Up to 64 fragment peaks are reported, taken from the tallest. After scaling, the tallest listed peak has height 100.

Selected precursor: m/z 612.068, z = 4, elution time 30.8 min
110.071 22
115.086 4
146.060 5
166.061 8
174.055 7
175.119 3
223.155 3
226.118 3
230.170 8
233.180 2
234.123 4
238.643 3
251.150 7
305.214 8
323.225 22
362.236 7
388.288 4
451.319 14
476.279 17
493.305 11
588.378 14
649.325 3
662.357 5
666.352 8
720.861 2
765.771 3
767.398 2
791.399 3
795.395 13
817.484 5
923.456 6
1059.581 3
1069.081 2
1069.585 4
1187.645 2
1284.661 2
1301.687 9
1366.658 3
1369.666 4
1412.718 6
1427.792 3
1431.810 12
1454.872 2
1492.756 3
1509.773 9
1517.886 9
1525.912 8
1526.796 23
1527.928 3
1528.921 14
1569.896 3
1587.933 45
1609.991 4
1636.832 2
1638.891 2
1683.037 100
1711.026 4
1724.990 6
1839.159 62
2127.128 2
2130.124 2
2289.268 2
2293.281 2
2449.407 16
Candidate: [TMTpro]-GNWEQPQNQNQTQHK[TMTpro] 99%
Modified residues: a TMTpro tag on the N-terminus and a TMTpro tag on K15; Theoretical neutral mass: 2444.2442 Da; Explained intensity: 25%; Backbone bonds with an ion: 11 of 14; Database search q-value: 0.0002; From protein: Ubiquitin associated protein 2-like (Ubap2l, A0A8I5ZUK2); Position in protein: 12-26; Observed mass: 2444.243 Da; Order taken from the database: P6-Q7, N10-Q11, T12-Q13
Annotated peaks: 451.319 y1 | 588.378 y2 | 817.484 y4 | 1059.581 y6 | 1187.645 y7 | 1301.687 y8 | 1526.796 y10 | 362.236 b1 | 476.279 b2 | 662.357 b3 | 791.399 b4 | 1284.661 y8-NH3 | 1412.718 y9-NH3 | 1509.773 y10-NH3 | 1636.832 y11-H2O | 110.071 Imm-H | 305.214 intact tag

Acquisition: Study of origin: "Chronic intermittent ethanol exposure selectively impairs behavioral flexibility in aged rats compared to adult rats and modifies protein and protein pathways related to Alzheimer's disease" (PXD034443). The sample under study is from Rattus norvegicus. The digestion used trypsin. The data come from Q Exactive HF.